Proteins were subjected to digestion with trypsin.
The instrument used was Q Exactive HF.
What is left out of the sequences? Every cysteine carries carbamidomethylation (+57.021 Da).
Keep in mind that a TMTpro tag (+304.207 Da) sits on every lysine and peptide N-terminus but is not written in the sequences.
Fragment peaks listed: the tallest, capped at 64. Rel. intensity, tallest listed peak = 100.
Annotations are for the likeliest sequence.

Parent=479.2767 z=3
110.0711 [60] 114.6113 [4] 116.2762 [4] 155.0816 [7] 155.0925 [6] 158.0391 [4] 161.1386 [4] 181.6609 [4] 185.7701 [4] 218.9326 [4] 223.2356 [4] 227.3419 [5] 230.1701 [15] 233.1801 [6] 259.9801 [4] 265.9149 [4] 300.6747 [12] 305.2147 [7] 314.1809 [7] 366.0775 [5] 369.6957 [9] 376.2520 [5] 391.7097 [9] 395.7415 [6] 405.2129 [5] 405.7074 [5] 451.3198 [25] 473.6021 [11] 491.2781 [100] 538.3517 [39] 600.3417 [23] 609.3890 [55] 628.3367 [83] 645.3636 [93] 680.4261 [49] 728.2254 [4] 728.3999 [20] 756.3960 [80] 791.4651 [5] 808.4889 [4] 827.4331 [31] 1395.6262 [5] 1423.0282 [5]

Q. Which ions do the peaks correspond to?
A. 451.3198 (y1 +K), 538.3517 (y2 +S), 609.3890 (y3 +A), 680.4261 (y4 +A), 808.4889 (y5 +Q), 376.2520 (b1 +A), 491.2781 (b2 +D), 628.3367 (b3 +H), 756.3960 (b4 +Q), 827.4331 (b5 +A), 791.4651 (y5-NH3), 395.7415 (y5-H2O 2+), 369.6957 (b4-H2O 2+), 405.2129 (b5-H2O 2+), 405.7074 (b5-NH3 2+), 600.3417 (a3), 728.3999 (a4), 473.6021 (prec-NH3 3+), 110.0711 (immonium H), 305.2147 (tag ion)

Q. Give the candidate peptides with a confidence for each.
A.
  ADHQAASK, almost certain, 99%

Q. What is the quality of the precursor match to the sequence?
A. Using the theoretical m/z of 479.2765, one obtains an error of +0.5 ppm.